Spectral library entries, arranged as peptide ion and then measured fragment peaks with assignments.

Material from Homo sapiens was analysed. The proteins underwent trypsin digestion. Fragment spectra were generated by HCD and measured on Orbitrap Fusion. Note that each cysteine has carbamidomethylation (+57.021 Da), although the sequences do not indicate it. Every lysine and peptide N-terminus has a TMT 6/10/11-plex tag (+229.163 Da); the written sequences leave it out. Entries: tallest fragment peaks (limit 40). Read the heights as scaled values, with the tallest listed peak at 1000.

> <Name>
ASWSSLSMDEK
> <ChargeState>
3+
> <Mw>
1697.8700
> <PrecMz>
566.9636
mz, Abund, Ion
104.0529, 149, imm M
110.0713, 62, 
143.0816, 106, 
173.1286, 54, int SL-CO
173.4548, 169, 
173.4644, 63, 
191.0848, 151, int SM-CO
201.1235, 50, int SL
219.0800, 67, int SM
230.1702, 158, whole tag
247.0749, 50, int MD
248.1803, 60, 
270.1451, 51, 
273.6652, 61, 
287.6629, 91, 
356.6848, 74, 
365.6892, 56, 
376.2756, 485, y1
388.2391, 90, b2
474.7539, 67, 
487.3076, 86, y2-H2O
505.3186, 531, y2
530.3511, 69, 
546.3275, 293, a3
574.3185, 181, b3
590.2795, 67, 
602.3359, 70, y3-H2O
620.3456, 1000, y3
643.3406, 164, b4-H2O
661.3515, 352, b4
720.3878, 96, a5
730.3729, 580, b5-H2O
748.3833, 759, b5
751.3860, 319, y4
820.4088, 68, y5-H2O
833.4711, 90, a6
838.4180, 491, y5
861.4678, 221, b6
930.4897, 266, b7-H2O
948.4997, 236, b7
END
Probability correct: 99%

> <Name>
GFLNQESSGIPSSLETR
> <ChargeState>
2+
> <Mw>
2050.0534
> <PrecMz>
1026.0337
mz, Abund, Ion
114.0032, 202, 
114.0589, 214, 
114.1146, 123, 
173.4606, 571, 
175.1189, 349, y1
230.1699, 491, whole tag
276.1663, 661, y2
287.1911, 281, b1
406.2644, 291, a2
434.2599, 499, b2
519.3467, 174, a3
547.3441, 372, b3
661.3873, 338, b4
761.4528, 117, 
772.3818, 218, y7-NH3
789.4059, 886, y7
918.4877, 393, b6
959.5150, 186, y9
972.5843, 213, 
1004.6017, 147, 
1005.5116, 215, b7
1011.5269, 127, 
1017.0292, 427, parent-H2O++
1017.5244, 918, parent-NH3++
1046.5499, 211, y10
1092.5485, 186, b8
1133.5784, 524, y11
1149.5739, 652, b9
1234.6641, 298, a10
1262.6528, 1000, b10
1390.6851, 166, y13
1391.6859, 168, y13 isotope
1504.7252, 439, y14
1617.8036, 223, y15
1775.9136, 133, b15
1776.8894, 129, 
1821.9113, 152, 
1876.9186, 130, 
1892.9321, 354, 
1893.9354, 674, 
END
Probability correct: 99%

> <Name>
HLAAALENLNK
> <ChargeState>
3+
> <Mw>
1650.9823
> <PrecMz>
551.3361
mz, Abund, Ion
102.0551, 73, imm E
110.0714, 89, imm H
120.0808, 123, 
173.4577, 97, 
200.1394, 77, 
230.1704, 305, whole tag
240.6604, 64, b2++
248.1808, 227, 
276.1789, 249, b3++
311.6974, 700, b4++
333.2184, 57, 
347.2159, 610, b5++
367.2293, 168, b1
376.2758, 429, y1
403.7583, 106, b6++
459.3136, 84, 
468.2793, 141, b7++
473.2931, 111, y2-NH3
480.3134, 173, b2
490.3192, 939, y2
523.3124, 64, 
525.2996, 63, b8++
569.9115, 62, 
581.8439, 83, b9++
597.3339, 151, 
603.4033, 262, y3
613.3876, 85, 
622.3879, 485, b4
693.4255, 1000, b5
700.4208, 134, y4-NH3
712.1373, 65, 
712.3901, 83, 
712.6388, 75, 
717.4468, 367, y4
806.5104, 252, b6
829.4646, 215, y5-NH3
846.4904, 186, y5
857.4576, 69, 
935.5520, 164, b7
1049.5973, 115, b8
END
Probability correct: 99%